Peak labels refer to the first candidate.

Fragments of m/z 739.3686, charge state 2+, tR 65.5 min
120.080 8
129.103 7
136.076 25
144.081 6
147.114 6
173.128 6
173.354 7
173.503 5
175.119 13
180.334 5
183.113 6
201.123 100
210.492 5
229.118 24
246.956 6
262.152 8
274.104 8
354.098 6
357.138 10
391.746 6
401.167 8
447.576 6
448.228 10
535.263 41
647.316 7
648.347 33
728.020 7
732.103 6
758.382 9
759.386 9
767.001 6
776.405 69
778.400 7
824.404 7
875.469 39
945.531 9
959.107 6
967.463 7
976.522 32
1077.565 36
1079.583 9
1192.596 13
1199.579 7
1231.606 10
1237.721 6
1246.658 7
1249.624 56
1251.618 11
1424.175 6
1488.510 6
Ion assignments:
ion	m/z
y1	175.119
a2	201.123
b2	229.118
y2	262.152
int. GDT	274.104
b4	401.167
y3	448.228
y4	535.263
y5	648.347
y6-NH3	759.386
y6	776.405
y7	875.469
y8	976.522
y9	1077.565
y10	1192.596
y11-H2O	1231.606
y11	1249.624
Assignment: DIGDTTVQLSWSR (prob. 99%)
Mods: none
Intensity explained: 68%
Taxon: Mus musculus
Order not shown by the fragments: D1-I2

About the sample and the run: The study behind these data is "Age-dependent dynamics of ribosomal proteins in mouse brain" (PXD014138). The specimen is from Mus musculus. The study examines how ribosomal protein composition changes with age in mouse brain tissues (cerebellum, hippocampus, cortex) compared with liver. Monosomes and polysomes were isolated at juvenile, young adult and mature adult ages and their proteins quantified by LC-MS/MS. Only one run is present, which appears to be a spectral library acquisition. Experimental condition: strain: CD-1 IGS. Proteolysis: trypsin. Acquisition was done on Orbitrap Fusion.